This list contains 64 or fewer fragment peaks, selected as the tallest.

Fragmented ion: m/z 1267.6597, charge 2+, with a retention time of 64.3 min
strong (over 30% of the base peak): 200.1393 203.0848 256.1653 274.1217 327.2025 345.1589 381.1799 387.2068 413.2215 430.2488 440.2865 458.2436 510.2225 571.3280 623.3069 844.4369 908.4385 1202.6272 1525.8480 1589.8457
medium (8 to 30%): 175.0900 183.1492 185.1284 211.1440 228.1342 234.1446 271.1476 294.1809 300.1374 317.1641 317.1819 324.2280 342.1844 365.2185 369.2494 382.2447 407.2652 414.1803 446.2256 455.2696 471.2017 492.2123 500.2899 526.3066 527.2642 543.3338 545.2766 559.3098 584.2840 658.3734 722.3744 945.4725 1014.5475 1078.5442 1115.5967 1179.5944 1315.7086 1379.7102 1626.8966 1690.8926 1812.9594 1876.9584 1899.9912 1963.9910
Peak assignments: [(274.1217, "b3"), (345.1589, "b4"), (458.2436, "b5"), (1589.8457, "y15"), (1525.8480, "y15-64"), (430.2488, "a5"), (256.1653, "int(AAL)"), (203.0848, "b2"), (623.3069, "y5"), (908.4385, "y8"), (381.1799, "y3"), (1202.6272, "y12-64"), (387.2068, "int(MAAL)"), (510.2225, "y4"), (844.4369, "y8-64"), (571.3280, "b6"), (1078.5442, "y10"), (1179.5944, "y11"), (722.3744, "y6"), (211.1440, "int(PL)"), (1690.8926, "y16"), (369.2494, "int(AALL)"), (228.1342, "int(GLG)"), (1014.5475, "y10-64"), (559.3098, "y5-64"), (1963.9910, "y19"), (317.1641, "a4"), (658.3734, "y6-64"), (1379.7102, "y13"), (1115.5967, "y11-64"), (1626.8966, "y16-64"), (1876.9584, "y18"), (1899.9912, "y19-64"), (324.2280, "int(PLL)"), (175.0900, "a2"), (1812.9594, "y18-64"), (543.3338, "a6"), (234.1446, "y2"), (183.1492, "int(PL-28)"), (185.1284, "int(AL)"), (1315.7086, "y13-64"), (317.1819, "y3-64"), (945.4725, "b10"), (492.2123, "y4-18"), (446.2256, "y4-64")]
Putative peptide: AMAALLSGETPLLSTGLGEVLEM(+15.99)SK (99%)
Modifications: oxidation on M23; Formula: C109H188N26O38S2; Calculated monoisotopic mass: 2533.3019 Da; Precursor mass error: +1.2 ppm; Bond coverage: 17 of 24; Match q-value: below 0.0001; Protein match: Exported protein (VSAL_I2192, B6EIK7); Position in protein: 197-221

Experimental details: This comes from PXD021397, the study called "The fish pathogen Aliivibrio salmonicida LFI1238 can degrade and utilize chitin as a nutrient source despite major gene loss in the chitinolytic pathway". Sample from Aliivibrio salmonicida LFI1238. Cultures in minimal medium with 1% beta-chitin harvested at mid-exponential phase; supernatant, pellet and chitin-bound fractions; BugBuster lysis, TCA precipitation, short SDS-gel cleanup, in-gel trypsin digestion, C18 ZipTip; label-free LC-MS/MS on Q Exactive. Conditions of this sample: strain: LFI1238; medium: minimal medium with 1% beta-chitin as sole carbon source; time: mid-exponential phase. Cleavage enzyme: trypsin. The fragmentation method was HCD, and the measurements were made on Q Exactive.